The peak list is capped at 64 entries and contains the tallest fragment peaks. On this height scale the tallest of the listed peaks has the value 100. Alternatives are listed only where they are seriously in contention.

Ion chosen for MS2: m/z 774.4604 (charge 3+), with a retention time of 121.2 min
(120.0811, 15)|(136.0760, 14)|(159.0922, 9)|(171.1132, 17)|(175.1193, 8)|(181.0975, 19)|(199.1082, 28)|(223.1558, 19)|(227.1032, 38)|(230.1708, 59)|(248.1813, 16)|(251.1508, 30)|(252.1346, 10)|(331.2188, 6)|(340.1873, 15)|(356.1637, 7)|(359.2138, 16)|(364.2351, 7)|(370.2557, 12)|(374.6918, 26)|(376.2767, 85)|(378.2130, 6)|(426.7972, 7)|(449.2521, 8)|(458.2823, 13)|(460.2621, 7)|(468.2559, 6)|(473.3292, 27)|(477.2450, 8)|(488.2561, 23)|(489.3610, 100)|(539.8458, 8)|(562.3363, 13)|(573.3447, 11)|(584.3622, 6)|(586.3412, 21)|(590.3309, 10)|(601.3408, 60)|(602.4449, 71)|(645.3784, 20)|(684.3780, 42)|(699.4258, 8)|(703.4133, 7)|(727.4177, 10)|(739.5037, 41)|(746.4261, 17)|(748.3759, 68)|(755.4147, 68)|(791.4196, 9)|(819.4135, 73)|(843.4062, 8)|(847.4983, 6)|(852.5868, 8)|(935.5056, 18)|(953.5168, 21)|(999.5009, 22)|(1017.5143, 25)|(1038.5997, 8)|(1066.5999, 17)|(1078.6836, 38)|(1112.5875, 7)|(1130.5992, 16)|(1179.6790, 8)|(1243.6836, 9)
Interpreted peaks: 376.28 (y1); 489.36 (y2); 602.44 (y3); 739.50 (y4); 370.26 (y4^2); 852.59 (y5); 426.80 (y5^2); 1078.68 (y7); 539.85 (y7^2); 359.21 (b1); 488.26 (b2); 601.34 (b3); 748.38 (b4); 819.41 (b5); 1017.51 (b7); 1130.60 (b8); 1243.68 (b9); 684.38 (b4-64); 755.41 (b5-64); 953.52 (b7-64); 999.50 (b7-18); 1066.60 (b8-64); 1112.59 (b8-18); 1179.68 (b9-64); 331.22 (a1); 460.26 (a2); 573.34 (a3); 791.42 (a5); 171.11 (int PT-28); 181.10 (int PT-18); 199.11 (int PT); 223.16 (int LH-28); 227.10 (int PE); 251.15 (int LH); 340.19 (int LPE); 364.24 (int LHL); 477.25 (int PELH); 590.33 (int PELHL); 703.41 (int PELHLL); 230.17 (whole tag)
Sequence: (tmt)-EELM(ox)APTLLPELHLLK(tmt) (confident, 99%)
Modifications: a TMT 6/10/11-plex tag on the N-terminus, oxidation on M4 and a TMT 6/10/11-plex tag on K16 | Molecular formula: C101[13C]8H183N21[15N]2O29S | Calculated mass: 2320.3482 Da | Precursor mass error: +4.8 ppm | Share of listed intensity explained: 79% | Bond coverage: 13 of 15 | Source protein: Anaphase-promoting complex subunit 1 (Anapc1, P53995) | Organism: Mus musculus

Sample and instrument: Organism(s): Mus musculus. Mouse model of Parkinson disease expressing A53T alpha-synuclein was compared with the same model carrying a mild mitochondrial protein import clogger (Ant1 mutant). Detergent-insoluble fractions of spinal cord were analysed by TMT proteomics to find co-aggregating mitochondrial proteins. Experimental condition: material: spinal cord, Triton X-100 insoluble fraction; extract: 0.5% Triton X-100 insoluble fraction. Proteolytic enzyme: trypsin. Spectrometer: Orbitrap Fusion Lumos.